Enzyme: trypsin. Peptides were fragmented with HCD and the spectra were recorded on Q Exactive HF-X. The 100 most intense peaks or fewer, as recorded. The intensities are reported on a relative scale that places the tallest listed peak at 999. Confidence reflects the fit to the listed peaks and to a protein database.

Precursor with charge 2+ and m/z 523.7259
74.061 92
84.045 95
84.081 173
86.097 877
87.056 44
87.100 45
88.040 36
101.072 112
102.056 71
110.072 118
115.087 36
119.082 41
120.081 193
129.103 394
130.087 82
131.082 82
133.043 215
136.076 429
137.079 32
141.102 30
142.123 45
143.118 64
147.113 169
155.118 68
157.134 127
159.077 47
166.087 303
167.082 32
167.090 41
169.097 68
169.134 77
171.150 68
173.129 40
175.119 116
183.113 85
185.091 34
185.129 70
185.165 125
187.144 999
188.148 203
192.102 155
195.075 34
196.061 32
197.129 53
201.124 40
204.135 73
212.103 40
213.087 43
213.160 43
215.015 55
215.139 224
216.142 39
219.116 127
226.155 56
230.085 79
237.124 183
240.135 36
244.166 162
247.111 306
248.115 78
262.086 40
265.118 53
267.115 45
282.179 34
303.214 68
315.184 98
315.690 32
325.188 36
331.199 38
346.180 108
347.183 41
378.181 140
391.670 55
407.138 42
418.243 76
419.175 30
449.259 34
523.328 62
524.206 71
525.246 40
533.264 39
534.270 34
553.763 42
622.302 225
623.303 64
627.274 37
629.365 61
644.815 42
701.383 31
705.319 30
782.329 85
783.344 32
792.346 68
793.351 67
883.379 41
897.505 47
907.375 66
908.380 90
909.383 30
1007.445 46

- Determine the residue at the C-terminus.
  K = lysine.

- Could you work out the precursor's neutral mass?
  1045.437 Da, obtained as 2 × (m/z − 1.00728).

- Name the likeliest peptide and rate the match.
  YTC[Carbamidomethyl]PFC[Propionamide]GK (fairly confident)

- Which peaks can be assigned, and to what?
  y1 (147.11), y2 (204.14), y3 (378.18), y5 (622.30), y6 (782.33), y6²⁺ (391.67), y7 (883.38), b2 (265.12), y1-H2O (129.10), y1-NH3 (130.09), b2-H2O (247.11), b3-H2O (407.14), a2 (237.12), int PFC[Propionamide] (419.18), immonium T (74.06), immonium K-NH3 (84.08), immonium F (120.08), immonium C(cam) (133.04), immonium Y (136.08), immonium Y isotope (137.08), b2-H2O isotope (248.12), y5 isotope (623.30)

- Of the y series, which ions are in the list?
  y1, y2, y3, y5, y6 and y7.